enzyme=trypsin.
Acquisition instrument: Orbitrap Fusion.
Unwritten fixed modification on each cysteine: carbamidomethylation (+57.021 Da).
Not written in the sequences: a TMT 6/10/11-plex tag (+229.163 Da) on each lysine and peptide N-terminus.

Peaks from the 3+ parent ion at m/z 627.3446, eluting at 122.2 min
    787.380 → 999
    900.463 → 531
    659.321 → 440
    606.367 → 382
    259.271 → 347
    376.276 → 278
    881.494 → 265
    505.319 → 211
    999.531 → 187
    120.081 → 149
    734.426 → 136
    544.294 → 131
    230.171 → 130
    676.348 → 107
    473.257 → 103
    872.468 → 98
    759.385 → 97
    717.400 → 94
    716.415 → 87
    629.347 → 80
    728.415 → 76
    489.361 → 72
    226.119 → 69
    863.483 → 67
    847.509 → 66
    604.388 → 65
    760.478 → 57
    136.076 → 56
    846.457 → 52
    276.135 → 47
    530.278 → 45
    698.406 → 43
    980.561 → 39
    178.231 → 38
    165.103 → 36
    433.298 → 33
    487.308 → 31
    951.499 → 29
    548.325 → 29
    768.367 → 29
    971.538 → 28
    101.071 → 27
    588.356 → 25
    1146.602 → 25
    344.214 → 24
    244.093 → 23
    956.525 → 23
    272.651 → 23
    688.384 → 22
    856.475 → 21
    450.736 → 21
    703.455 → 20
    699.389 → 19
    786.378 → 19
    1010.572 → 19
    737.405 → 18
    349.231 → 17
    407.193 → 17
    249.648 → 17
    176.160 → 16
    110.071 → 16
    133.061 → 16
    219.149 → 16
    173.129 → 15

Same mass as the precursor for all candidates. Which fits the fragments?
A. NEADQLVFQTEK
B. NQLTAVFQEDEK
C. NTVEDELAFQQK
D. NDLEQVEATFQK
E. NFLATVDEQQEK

Best fit: A
For the b and y ions, the match counts are 14 for A, 3 for B, 2 for C, 2 for D and 3 for E.

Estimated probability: 99%
Annotated peaks:
- imm(Q), 101.07
- imm(F), 120.08
- intact tag, 230.17
- internal DQ, 244.09
- internal FQ, 276.14
- b1, 344.21
- y1, 376.28
- b2, 473.26
- y2-H2O, 487.31
- y2, 505.32
- b3, 544.29
- y3-H2O, 588.36
- y3, 606.37
- b4, 659.32
- y4-H2O, 716.42
- y4-NH3, 717.40
- y4, 734.43
- a5, 759.39
- b5, 787.38
- y5-H2O, 863.48
- a6, 872.47
- y5, 881.49
- b6, 900.46
- a7, 971.54
- y6, 980.56
- b7, 999.53
- b8, 1146.60